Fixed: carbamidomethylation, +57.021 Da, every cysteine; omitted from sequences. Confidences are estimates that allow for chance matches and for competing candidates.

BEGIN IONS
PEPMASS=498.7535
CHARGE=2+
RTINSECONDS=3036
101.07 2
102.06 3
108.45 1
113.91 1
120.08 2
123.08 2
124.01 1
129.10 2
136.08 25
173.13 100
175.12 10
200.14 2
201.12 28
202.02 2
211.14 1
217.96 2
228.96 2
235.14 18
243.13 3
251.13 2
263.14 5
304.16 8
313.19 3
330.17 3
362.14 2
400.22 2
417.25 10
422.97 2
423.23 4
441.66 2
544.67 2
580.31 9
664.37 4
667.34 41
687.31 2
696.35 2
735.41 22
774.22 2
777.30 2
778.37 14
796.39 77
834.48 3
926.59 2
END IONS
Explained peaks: 173.13 -> a2 | 796.39 -> y6 | 667.34 -> y5 | 201.12 -> b2 | 136.08 -> Y immonium | 778.37 -> y6-H2O | 175.12 -> y1 | 417.25 -> y3 | 580.31 -> y4 | 304.16 -> y2 | 102.06 -> E immonium | 243.13 -> int. LE | 330.17 -> b3 | 400.22 -> y3-NH3
Likeliest peptide: SLESYLER - 99%
Modified residues: none; Formula: C43H69N11O16; Calculated mass: 995.4924 Da; Intensity explained: 78%; Bonds covered: 6 of 7; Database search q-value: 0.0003; Measured neutral mass: 995.492 Da

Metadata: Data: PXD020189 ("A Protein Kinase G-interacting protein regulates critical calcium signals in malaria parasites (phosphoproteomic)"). The specimen is from Plasmodium berghei ANKA. The study examines how the cGMP-dependent protein kinase PKG controls calcium signals in malaria parasites through its partner protein ICM1. Phosphoproteomic analysis in Plasmodium berghei gametocytes maps a densely phosphorylated ICM1 region whose phosphorylation depends on PKG activity. The sample: strain: ANKA. The enzyme used for digestion was trypsin. The mass spectrometer was Orbitrap Fusion Lumos.